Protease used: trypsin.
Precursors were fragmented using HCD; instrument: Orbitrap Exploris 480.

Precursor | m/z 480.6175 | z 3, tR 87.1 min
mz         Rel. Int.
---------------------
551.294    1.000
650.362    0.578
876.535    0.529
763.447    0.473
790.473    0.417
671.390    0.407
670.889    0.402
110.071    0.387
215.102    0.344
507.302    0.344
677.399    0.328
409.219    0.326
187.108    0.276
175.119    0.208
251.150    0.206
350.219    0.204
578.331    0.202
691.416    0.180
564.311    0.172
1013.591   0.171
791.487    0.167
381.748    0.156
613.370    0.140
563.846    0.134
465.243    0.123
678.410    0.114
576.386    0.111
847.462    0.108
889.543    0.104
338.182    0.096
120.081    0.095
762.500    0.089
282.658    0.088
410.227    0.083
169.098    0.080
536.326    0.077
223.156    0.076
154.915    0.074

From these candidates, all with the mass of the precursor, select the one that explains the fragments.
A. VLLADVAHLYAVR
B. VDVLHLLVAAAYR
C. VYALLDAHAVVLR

(B)

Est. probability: 99%
Fragment assignments:
mz,ion
175.12,y1
338.18,y2
409.22,y3
551.29,y5
650.36,y6
763.45,y7
876.54,y8
1013.59,y9
507.30,y9(2+)
563.85,y10(2+)
613.37,y11(2+)
670.89,y12(2+)
215.10,b2
564.31,b5
282.66,b5(2+)
677.40,b6
790.47,b7
889.54,b8
187.11,a2
223.16,internal-LH-CO
251.15,internal-LH
350.22,internal-VLH
465.24,internal-DVLH
110.07,imm H
671.39,y12(2+) M+1